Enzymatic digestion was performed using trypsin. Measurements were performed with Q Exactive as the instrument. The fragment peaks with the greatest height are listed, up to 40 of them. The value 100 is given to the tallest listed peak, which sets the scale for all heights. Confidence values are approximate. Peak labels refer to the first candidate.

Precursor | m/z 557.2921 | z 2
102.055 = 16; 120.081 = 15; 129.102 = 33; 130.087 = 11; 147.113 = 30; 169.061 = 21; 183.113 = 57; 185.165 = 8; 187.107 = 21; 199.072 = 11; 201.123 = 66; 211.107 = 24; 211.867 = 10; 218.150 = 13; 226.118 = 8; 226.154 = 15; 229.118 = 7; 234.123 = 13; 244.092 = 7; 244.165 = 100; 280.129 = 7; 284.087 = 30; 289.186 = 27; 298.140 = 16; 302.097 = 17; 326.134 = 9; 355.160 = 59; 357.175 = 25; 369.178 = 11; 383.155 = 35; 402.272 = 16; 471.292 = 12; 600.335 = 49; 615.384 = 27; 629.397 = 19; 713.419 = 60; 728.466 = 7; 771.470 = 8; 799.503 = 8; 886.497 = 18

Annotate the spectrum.
147.113 y1, 244.165 y2, 471.292 y4, 600.335 y5, 713.419 y6, 302.097 b3, 129.102 y1-H2O, 130.087 y1-NH3, 226.154 y2-H2O, 169.061 b2-H2O, 284.087 b3-H2O, 383.155 b4-H2O, 102.055 a1, 244.092 EN internal, 357.175 IEN internal

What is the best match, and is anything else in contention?
EGDVIENLPK
Estimated confidence: 99%

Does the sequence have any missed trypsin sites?
Missed sites: 0.